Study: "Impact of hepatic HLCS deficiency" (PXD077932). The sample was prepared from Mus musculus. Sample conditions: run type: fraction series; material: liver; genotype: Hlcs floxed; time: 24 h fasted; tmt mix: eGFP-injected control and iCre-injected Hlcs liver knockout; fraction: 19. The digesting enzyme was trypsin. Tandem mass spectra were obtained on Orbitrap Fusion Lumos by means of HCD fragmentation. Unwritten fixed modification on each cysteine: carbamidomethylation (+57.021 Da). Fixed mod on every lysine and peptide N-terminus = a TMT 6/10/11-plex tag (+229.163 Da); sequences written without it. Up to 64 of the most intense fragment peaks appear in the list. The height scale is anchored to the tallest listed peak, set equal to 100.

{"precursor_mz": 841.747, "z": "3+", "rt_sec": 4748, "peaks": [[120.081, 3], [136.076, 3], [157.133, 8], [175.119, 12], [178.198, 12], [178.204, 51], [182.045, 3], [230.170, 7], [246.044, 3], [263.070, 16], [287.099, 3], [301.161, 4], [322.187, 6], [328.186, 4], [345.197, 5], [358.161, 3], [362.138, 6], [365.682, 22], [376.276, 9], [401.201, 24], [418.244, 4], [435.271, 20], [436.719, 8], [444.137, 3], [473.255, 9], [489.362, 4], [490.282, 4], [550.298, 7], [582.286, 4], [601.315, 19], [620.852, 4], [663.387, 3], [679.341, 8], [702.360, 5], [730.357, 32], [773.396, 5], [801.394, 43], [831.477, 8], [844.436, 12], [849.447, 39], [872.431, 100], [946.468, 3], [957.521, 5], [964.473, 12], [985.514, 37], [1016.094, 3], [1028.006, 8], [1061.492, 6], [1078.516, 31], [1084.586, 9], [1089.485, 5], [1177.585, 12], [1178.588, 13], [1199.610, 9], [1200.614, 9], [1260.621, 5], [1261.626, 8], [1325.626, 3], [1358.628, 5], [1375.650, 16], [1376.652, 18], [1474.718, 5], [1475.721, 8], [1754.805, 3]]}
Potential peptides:
- DQQEAALVDM(+15.99)VNDGLEDLFR (99%)
Formula: C104[13C]4H172N27[15N]O39S
Monoisotopic mass: 2522.2162 Da
Share of listed intensity explained: 74%
Bond coverage: 18 of 19
Source protein: Glutathione S-transferase (Gstp3, Q8VC73)
Species: Mus musculus
Observed mass: 2522.219 Da
Peak labels: 175.12 (y(1)) | 322.19 (y(2)) | 435.27 (y(3)) | 550.30 (y(4)) | 679.34 (y(5)) | 849.45 (y(7)) | 964.47 (y(8)) | 1078.52 (y(9)) | 1177.59 (y(10)) | 345.20 (b(1)) | 473.26 (b(2)) | 601.32 (b(3)) | 730.36 (b(4)) | 801.39 (b(5)) | 872.43 (b(6)) | 985.51 (b(7)) | 1084.59 (b(8)) | 1199.61 (b(9)) | 418.24 (y(3)-NH3) | 946.47 (y(8)-H2O) | 1061.49 (y(9)-NH3) | 1260.62 (y(11)-CH4SO) | 1375.65 (y(12)-CH4SO) | 1474.72 (y(13)-CH4SO) | 702.36 (a(4)) | 773.40 (a(5)) | 844.44 (a(6)) | 957.52 (a(7)) | 263.07 (internal-DM(+15.99)) | 287.10 (internal-NDG) | 328.19 (internal-LVD) | 358.16 (internal-LED) | 362.14 (internal-VDM(+15.99)) | 120.08 (imm F) | 230.17 (cleaved tag) | 1178.59 (y(10)+i) | 1200.61 (b(9)+i) | 1261.63 (y(11)-CH4SO+i) | 1376.65 (y(12)-CH4SO+i) | 1475.72 (y(13)-CH4SO+i)